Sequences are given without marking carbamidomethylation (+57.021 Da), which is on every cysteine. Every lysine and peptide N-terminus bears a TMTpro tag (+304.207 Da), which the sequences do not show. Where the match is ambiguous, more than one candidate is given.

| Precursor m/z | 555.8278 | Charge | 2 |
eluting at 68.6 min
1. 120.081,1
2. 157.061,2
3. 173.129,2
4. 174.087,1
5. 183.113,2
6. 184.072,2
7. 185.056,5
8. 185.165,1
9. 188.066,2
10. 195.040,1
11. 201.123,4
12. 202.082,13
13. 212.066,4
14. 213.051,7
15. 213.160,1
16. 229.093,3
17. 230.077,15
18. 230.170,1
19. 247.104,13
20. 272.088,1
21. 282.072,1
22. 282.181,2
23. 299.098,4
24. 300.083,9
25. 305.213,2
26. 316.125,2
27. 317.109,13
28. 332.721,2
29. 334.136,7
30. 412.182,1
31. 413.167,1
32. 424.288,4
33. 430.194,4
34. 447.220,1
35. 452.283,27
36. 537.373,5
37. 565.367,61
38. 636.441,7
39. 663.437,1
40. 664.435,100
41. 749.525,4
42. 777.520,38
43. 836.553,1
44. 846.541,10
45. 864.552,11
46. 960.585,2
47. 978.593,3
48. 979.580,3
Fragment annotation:
y2	247.104
y3	334.136
y4	447.220
b1	452.283
b2	565.367
b3	664.435
b4	777.520
b5	864.552
b6	978.593
y2-H2O	229.093
y2-NH3	230.077
y3-H2O	316.125
y3-NH3	317.109
y4-NH3	430.194
b5-H2O	846.541
b6-H2O	960.585
a1	424.288
a2	537.373
a3	636.441
a4	749.525
a5	836.553
int. LS-CO	173.129
int. SN-CO	174.087
int. LS-H2O	183.113
int. SN-H2O	184.072
int. IV-CO	185.165
int. LS	201.123
int. SN	202.082
int. IV	213.160
F immonium	120.081
tag ion	305.213
Ranking:
* FIVLSNN	99%
Chemical formula: C45[13C]7H84N10[15N]2O14 | Monoisotopic mass: 1109.6405 Da | Mass error: +0.4 ppm | Bond coverage: 6 of 6 | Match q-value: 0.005 | Source protein: Neural cell adhesion molecule 1 (Ncam1, P13595) | Residues: 166-172 | Protein's organism: Mus musculus

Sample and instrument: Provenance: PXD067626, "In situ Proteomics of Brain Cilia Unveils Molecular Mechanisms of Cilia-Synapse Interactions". Organism: Mus musculus. The peptides result from digestion with trypsin. These are HCD spectra.